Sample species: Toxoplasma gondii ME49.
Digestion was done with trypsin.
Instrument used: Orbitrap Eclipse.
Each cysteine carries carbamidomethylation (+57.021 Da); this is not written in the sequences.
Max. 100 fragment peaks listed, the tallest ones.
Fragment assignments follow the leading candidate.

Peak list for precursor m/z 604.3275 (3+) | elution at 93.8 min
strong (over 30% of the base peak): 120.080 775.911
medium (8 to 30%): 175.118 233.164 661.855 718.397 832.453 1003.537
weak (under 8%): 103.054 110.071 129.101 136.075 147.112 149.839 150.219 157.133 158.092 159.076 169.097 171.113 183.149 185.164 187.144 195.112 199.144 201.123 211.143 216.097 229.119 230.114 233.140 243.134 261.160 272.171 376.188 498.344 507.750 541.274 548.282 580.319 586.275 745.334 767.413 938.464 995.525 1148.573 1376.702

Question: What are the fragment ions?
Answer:
175.118 → y1 +R
498.344 → y4 +PLL
1003.537 → y8
580.319 → y9^2 +R
661.855 → y10^2 +Y
718.397 → y11^2 +I
775.911 → y12^2 +D
832.453 → y13^2 +L
261.160 → b2 +FL
376.188 → b3 +D
158.092 → y1-17
233.164 → a2
183.149 → internal PL-28
201.123 → internal LD-28
211.143 → internal PL
229.119 → internal LD
548.282 → internal DIYR
120.080 → Imm-F
136.075 → Imm-Y

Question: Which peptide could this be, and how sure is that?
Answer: FLDIYRPCFTPLLR 99%

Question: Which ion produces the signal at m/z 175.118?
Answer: Peak at m/z 175.118, assigned y1: the last residue (R), charge 1+.

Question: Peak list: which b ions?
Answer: b2 and b3.

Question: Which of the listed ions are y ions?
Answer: y1, y4, y8, y9, y10, y11, y12 and y13.

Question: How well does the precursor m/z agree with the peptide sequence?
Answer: Calculation gives m/z 604.3273, hence an error of +0.4 ppm.